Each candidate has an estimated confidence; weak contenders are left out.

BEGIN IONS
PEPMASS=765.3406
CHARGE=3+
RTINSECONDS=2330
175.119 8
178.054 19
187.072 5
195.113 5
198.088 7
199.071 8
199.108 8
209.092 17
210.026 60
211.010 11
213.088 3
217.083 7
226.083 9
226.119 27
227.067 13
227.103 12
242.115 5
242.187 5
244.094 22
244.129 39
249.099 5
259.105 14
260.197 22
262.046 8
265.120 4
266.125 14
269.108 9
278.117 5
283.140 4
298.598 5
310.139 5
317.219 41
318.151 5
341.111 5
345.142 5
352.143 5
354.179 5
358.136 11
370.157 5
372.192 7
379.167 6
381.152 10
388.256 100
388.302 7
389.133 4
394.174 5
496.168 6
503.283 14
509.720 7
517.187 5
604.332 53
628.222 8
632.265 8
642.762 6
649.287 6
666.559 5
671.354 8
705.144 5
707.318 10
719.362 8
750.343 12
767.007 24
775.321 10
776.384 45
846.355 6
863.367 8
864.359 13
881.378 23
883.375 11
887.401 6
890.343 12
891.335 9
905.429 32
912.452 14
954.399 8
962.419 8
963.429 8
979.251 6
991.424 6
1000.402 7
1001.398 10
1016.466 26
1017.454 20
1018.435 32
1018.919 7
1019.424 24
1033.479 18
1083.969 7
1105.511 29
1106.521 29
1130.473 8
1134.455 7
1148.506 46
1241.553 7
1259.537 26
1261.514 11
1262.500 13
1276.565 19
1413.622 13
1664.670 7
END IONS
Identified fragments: 187.072 is EG internal | 199.071 is DT-H2O internal | 217.083 is DT internal | 226.119 is b2-H2O+ | 227.103 is b2-NH3+ | 242.187 is y2-H2O+ | 244.094 is DQ internal | 244.129 is b2+ | 260.197 is y2+ | 265.120 is YT internal | 266.125 is HQ internal | 269.108 is MH internal | 317.219 is y3+ | 345.142 is TDAG internal | 352.143 is TMH-H2O internal | 354.179 is b3-H2O+ | 358.136 is DQGG internal | 370.157 is TMH internal | 372.192 is b3+ | 381.152 is HQD internal | 388.256 is y4+ | 389.133 is GDTD internal | 503.283 is y5+ | 509.720 is b9++ | 604.332 is y6+ | 632.265 is b6-NH3+ | 649.287 is b6+ | 707.318 is y13++ | 719.362 is y7+ | 750.343 is b7+ | 776.384 is y8+ | 863.367 is b8-H2O+ | 864.359 is b8-NH3+ | 881.378 is b8+ | 887.401 is y9-H2O+ | 905.429 is y9+ | 1016.466 is y10-NH3+ | 1018.435 is b9+ | 1033.479 is y10+ | 1148.506 is y11+ | 1259.537 is y12-NH3+ | 1261.514 is b11+ | 1276.565 is y12+ | 1413.622 is y13+
Assignment: KDQGGYTMHQDQEGDTDAGLK (99%)
Chemical formula: C93H144N28O38S
Theoretical neutral mass: 2292.9917 Da
Share of listed intensity explained: 58%
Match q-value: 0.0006
Source protein: Microtubule-associated protein tau (MAPT, P10636)
Residues: 24-44
Precursor neutral mass: 2293.000 Da

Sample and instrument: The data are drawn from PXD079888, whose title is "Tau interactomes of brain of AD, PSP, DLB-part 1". The biological material was derived from Homo sapiens. The sample: material: postmortem brain; clinical group: dementia with Lewy bodies; treatment: pull-down with T18 anti-misfolded tau antibody. The proteins had been digested by trypsin. The measurements used Q Exactive as the mass spectrometer and HCD for fragmentation.